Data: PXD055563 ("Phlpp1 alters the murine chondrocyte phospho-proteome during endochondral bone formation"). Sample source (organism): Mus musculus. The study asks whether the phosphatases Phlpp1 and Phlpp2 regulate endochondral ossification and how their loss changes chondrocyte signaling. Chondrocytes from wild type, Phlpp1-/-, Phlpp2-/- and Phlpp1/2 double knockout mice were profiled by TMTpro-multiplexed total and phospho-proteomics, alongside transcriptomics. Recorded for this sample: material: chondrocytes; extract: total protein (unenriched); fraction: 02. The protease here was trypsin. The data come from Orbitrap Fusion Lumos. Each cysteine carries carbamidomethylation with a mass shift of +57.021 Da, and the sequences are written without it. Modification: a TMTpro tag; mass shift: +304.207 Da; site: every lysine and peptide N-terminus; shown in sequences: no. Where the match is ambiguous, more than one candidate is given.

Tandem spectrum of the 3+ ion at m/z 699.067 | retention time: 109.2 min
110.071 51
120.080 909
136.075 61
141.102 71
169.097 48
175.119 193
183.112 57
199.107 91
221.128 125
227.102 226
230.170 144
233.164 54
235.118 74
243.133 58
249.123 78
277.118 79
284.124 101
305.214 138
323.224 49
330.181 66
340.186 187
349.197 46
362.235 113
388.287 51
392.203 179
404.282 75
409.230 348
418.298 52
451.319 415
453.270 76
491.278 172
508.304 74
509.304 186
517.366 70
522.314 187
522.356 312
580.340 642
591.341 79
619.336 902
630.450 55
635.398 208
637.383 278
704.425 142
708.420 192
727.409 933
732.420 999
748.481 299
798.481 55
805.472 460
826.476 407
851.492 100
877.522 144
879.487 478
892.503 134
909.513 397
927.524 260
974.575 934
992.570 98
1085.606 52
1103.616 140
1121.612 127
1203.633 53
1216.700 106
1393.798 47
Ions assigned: 175.119 (y1); 409.230 (y3); 522.314 (y4); 635.398 (y5); 748.481 (y6); 877.522 (y7); 974.575 (y8); 1103.616 (y9); 1216.700 (y10); 362.235 (b1); 491.278 (b2); 619.336 (b3); 732.420 (b4); 879.487 (b5); 992.570 (b6); 1121.612 (b7); 392.203 (y3-NH3); 1085.606 (y9-H2O); 591.341 (a3); 704.425 (a4); 851.492 (a5); 199.107 (internal EP-CO); 227.102 (internal EP); 235.118 (internal PH); 243.133 (internal LE); 340.186 (internal LEP); 453.270 (internal PELI); 110.071 (immonium H); 120.080 (immonium F); 305.214 (tag ion)
Match: GEQLFLEPELIIPHR, secure
Theoretical neutral mass: 2094.1798 Da | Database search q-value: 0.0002 | Order not fixed by the main ion series: P13-H14